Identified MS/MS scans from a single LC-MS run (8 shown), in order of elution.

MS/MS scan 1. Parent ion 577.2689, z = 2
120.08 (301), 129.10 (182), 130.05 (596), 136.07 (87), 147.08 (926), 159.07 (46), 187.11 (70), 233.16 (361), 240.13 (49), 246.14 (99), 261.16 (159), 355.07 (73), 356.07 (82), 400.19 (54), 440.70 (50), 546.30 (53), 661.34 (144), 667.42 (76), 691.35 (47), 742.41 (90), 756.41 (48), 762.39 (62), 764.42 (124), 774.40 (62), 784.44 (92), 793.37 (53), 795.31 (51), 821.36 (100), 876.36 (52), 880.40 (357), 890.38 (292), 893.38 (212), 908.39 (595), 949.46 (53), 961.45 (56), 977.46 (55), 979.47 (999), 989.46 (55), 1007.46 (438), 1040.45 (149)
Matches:
1. LFERDC[Carbamidomethyl]SVQ, 99%
Marked peaks: 120.08 is immonium F; 130.05 is y_1-NH3; 147.08 is y_1; 187.11 is int SV; 233.16 is a_2; 246.14 is y_2; 261.16 is b_2; 546.30 is b_4; 661.34 is b_5; 793.37 is a_6; 821.36 is b_6; 876.36 is y_7-NH3; 880.40 is a_7; 890.38 is b_7-H2O; 893.38 is y_7; 908.39 is b_7; 979.47 is a_8; 989.46 is b_8-H2O; 1007.46 is b_8; 1040.45 is y_8

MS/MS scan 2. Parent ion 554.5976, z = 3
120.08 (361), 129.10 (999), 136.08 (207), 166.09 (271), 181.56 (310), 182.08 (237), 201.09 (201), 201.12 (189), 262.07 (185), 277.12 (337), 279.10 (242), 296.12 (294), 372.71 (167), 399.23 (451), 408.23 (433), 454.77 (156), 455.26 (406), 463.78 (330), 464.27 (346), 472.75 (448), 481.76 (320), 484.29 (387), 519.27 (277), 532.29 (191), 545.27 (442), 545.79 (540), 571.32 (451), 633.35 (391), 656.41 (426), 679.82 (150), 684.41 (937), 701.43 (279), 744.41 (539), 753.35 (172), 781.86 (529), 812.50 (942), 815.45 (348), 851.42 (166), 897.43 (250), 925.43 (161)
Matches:
1. VGFDMSKEAARKC[Carbamidomethyl]Y, 90%
Marked peaks: 120.08 is immonium F; 129.10 is a_2; 136.08 is immonium Y; 182.08 is y_1; 679.82 is y_11++; 753.35 is y_12++; 781.86 is y_13++; 897.43 is y_7

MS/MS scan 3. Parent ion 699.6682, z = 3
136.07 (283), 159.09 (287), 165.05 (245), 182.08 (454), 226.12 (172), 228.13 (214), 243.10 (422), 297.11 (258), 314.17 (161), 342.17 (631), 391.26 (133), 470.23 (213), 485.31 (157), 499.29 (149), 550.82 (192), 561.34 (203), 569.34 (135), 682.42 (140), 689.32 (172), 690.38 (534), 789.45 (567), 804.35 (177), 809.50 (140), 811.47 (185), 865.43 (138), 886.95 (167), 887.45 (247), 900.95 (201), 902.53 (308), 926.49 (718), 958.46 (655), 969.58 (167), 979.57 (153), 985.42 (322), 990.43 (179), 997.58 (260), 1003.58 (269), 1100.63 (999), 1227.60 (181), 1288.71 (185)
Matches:
1. ALRVELEDWN[Deamidated]GRTSTADY, 95%
Marked peaks: 136.07 is immonium Y; 159.09 is immonium W; 182.08 is y_1; 297.11 is y_2; 569.34 is b_5; 682.42 is b_6; 811.47 is b_7; 865.43 is b_15++; 900.95 is b_16++; 926.49 is b_8; 958.46 is b_17++; 985.42 is y_9; 1227.60 is b_10

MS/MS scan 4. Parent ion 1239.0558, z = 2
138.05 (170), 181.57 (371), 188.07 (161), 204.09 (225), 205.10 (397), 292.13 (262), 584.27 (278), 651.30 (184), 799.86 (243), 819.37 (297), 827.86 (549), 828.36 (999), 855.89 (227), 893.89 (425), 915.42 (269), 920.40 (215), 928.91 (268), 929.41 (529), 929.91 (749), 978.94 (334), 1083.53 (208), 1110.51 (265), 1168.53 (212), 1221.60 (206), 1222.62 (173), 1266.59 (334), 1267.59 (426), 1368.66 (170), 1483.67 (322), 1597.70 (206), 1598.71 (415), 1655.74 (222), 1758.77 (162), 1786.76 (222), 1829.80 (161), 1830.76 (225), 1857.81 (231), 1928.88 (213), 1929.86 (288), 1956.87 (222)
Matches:
1. AGHDNRVSC[Carbamidomethyl]LGVTDDGMAVATGSW with an M+1 precursor, 90%
Marked peaks: 205.10 is y_1; 292.13 is y_2; 827.86 is b_16++; 828.36 is b_16++ M+1; 920.40 is b_18-NH3++; 928.91 is b_18++; 929.41 is b_18++ M+1; 929.91 is b_18++ M+2; 1110.51 is b_10; 1266.59 is b_12; 1267.59 is b_12 M+1; 1597.70 is b_15; 1598.71 is b_15 M+1

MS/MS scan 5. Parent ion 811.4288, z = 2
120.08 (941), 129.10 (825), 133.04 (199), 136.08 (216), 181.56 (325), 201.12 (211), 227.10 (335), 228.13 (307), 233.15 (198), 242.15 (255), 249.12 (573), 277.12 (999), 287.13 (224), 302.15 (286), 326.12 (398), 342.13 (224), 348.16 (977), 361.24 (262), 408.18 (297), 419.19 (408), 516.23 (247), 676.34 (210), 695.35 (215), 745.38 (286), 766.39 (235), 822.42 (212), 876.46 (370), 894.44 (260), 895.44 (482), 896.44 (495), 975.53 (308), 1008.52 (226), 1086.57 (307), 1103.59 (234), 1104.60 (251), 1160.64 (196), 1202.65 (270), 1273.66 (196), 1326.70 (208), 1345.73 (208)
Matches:
1. FEAAVQVGTEDLKTL with an M+1 precursor, 99%
Marked peaks: 120.08 is immonium F; 228.13 is int VQ; 233.15 is y_2; 242.15 is int AAV; 249.12 is a_2; 277.12 is b_2; 348.16 is b_3; 361.24 is y_3; 419.19 is b_4; 745.38 is b_7; 876.46 is y_8; 975.53 is y_9; 1086.57 is y_10-NH3; 1103.59 is y_10; 1104.60 is y_10 M+1; 1202.65 is y_11

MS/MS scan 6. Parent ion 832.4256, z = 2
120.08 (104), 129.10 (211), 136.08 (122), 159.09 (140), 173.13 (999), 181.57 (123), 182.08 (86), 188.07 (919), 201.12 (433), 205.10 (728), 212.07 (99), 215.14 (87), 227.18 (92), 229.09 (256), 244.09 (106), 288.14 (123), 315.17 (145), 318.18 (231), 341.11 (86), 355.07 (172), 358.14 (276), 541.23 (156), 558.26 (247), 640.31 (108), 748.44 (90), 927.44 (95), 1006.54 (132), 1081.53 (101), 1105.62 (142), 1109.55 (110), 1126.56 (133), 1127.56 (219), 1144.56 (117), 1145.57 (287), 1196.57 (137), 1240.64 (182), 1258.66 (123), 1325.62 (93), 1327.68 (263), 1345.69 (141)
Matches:
1. SINNEVEEKTISIW with an M+2 precursor, 90%
Marked peaks: 159.09 is immonium W; 173.13 is a_2; 201.12 is b_2; 205.10 is y_1; 315.17 is b_3; 318.18 is y_2; 358.14 is int NNE; 541.23 is b_5-NH3; 558.26 is b_5; 640.31 is b_6-NH3; 1126.56 is b_10-H2O; 1127.56 is b_10-H2O M+1; 1144.56 is b_10; 1145.57 is b_10 M+1

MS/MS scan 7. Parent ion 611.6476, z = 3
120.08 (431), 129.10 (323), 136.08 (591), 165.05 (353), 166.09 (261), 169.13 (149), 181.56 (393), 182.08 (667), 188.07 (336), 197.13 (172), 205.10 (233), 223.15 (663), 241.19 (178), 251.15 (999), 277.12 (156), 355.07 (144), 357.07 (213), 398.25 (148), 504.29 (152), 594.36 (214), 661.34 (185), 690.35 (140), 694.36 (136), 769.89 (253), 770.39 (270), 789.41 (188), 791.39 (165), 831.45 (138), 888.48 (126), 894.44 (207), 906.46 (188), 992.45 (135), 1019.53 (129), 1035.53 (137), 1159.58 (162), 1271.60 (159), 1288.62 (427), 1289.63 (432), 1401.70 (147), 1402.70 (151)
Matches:
1. HLPGVGQNLQDHLEIY, 90%
Marked peaks: 136.08 is immonium Y; 182.08 is y_1; 223.15 is a_2; 251.15 is b_2; 504.29 is b_5; 769.89 is b_14++; 770.39 is b_14++ M+1; 1159.58 is b_11

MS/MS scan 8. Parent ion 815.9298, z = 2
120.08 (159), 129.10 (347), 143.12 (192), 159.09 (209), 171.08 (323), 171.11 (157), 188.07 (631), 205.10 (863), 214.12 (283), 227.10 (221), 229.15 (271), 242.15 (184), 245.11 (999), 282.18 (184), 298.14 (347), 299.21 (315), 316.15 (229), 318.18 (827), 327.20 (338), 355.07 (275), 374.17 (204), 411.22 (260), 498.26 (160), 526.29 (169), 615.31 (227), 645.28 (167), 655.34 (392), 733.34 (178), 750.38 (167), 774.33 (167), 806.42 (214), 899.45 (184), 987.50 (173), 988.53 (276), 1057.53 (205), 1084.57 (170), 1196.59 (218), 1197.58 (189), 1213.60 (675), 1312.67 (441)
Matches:
1. GVGLIEKDTNGEVLW with an M+1 precursor, 90%
Marked peaks: 129.10 is a_2; 159.09 is immonium W; 205.10 is y_1; 214.12 is b_3; 299.21 is a_4; 318.18 is y_2; 327.20 is b_4; 806.42 is prec-H2O++; 1084.57 is b_11; 1213.60 is b_12; 1312.67 is b_13

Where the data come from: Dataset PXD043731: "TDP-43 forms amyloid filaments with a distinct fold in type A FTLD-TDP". In terms of species, the sample is from Homo sapiens. The study determines cryo-EM structures of assembled TDP-43 filaments from prefrontal cortex of individuals with type A FTLD-TDP. Mass spectrometry of the sarkosyl-insoluble, pronase-treated filament fraction was used to identify post-translational modifications of assembled TDP-43. The two runs are STAGE-tip fractions of chymotryptic digests; there is no control group. Cleavage enzyme: chymotrypsin. The instrument in this experiment was Orbitrap Eclipse; ions were fragmented by HCD.